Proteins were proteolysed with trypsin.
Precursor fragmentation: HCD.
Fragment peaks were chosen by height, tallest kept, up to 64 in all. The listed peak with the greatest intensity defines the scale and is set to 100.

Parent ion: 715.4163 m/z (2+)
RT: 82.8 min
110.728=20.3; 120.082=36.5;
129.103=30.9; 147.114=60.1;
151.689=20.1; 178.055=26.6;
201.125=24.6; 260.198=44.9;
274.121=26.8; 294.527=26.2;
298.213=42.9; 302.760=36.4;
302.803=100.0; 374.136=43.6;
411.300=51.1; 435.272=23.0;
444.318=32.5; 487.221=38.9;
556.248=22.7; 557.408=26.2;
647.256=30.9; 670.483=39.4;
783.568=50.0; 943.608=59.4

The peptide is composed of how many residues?
12 residues long.

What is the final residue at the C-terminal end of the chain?
K (lysine).

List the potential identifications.
[Gln->pyro-Glu]-QFDLC[Carbamidomethyl]LLLALIK - near certain

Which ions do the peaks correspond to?
120.082 F immonium, 129.103 y1-H2O, 147.114 y1, 260.198 y2, 274.121 LC[Carbamidomethyl] internal, 298.213 LLA internal, 374.136 b3, 411.300 LLLA internal, 444.318 y4, 487.221 b4, 557.408 y5, 647.256 b5, 670.483 y6, 783.568 y7, 943.608 y8

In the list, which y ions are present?
y1, y2, y4, y5, y6, y7 and y8.

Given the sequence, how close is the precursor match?
With a calculated m/z of 715.4098, the error comes to +9.1 ppm.